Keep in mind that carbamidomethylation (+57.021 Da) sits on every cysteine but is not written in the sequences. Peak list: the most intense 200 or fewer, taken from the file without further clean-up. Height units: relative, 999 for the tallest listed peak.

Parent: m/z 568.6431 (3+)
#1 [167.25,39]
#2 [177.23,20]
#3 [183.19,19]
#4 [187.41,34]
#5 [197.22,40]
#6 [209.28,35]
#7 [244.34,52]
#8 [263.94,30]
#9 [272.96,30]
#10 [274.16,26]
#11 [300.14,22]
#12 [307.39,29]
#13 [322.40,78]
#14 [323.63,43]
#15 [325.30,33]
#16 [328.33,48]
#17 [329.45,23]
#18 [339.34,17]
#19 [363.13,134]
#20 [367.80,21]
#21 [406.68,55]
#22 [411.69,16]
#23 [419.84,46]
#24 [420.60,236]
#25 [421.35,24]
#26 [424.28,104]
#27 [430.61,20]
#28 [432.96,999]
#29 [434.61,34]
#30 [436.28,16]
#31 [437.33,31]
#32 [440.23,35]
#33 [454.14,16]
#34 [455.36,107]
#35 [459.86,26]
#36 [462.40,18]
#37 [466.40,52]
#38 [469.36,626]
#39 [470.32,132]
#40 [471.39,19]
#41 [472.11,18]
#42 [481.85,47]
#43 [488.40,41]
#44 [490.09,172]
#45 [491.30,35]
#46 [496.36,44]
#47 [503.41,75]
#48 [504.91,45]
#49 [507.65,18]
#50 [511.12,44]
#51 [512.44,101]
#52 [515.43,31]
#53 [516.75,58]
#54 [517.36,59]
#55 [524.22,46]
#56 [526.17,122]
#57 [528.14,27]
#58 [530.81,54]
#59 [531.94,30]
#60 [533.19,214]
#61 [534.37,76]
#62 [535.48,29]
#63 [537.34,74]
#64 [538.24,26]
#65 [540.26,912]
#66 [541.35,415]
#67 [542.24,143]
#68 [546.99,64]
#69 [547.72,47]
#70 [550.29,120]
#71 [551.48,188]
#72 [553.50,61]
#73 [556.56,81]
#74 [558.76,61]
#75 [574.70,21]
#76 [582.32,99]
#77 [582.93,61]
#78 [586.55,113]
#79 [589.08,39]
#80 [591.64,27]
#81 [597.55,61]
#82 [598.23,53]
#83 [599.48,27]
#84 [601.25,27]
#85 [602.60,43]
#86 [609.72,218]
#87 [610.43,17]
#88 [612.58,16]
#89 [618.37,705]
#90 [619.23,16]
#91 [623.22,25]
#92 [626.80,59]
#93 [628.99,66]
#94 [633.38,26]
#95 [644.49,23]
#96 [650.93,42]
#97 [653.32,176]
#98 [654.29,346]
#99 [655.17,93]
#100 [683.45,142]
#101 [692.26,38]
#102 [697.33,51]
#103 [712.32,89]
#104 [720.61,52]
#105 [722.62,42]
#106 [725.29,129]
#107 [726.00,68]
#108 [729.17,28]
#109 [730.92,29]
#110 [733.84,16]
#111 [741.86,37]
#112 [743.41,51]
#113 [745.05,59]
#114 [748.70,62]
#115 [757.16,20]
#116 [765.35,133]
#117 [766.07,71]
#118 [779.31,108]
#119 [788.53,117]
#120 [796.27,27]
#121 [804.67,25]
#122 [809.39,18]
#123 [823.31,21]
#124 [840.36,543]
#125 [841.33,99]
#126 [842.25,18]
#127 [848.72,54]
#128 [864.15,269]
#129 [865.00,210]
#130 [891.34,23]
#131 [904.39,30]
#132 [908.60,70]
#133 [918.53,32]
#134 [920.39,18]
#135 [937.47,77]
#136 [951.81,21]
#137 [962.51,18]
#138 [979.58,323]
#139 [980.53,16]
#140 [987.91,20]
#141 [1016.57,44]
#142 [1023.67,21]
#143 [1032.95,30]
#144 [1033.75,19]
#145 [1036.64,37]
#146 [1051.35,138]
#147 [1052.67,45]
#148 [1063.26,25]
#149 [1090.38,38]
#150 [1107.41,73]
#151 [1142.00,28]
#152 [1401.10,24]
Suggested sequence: KDPSLLADPNLAFFR, 0.99
Molecular formula: C79H122N20O22; Precursor mass error: +1.9 ppm; Share of listed intensity explained: 53%; Bond coverage: 10 of 14; Species: Oryza sativa; Precursor neutral mass: 1702.907 Da
Explained peaks:
363.13  b7++
420.60  b8++
432.96  y7++
469.36  b9++ or y3
490.09  y8++
526.17  b10++ or y9++
540.26  y4
541.35  y4 M+1
582.32  y10++
609.72  b12-NH3++ or b12-H2O++
618.37  b12++
653.32  y5
654.29  b6
655.17  b6 M+1
725.29  b7
765.35  b14++
779.31  y14-H2O++
788.53  y14++
840.36  b8
841.33  b8 M+1
937.47  b9
979.58  y8
980.53  y8 M+1
1051.35  b10

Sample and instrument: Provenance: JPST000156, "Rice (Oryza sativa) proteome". Organism: Oryza sativa. Tryptic digests of cultured rice cell proteins, optionally fractionated by SCX or IEF; nanoLC-MS/MS on an LTQ Orbitrap hybrid ion trap-orbitrap. Sample details: material: undifferentiated cultured cells; extract: tryptic digest; fraction: IEF fraction 4. The peptides come from proteins digested with trypsin. Instrument: LTQ Orbitrap. Expect fragment mass errors of up to 0.5 m/z.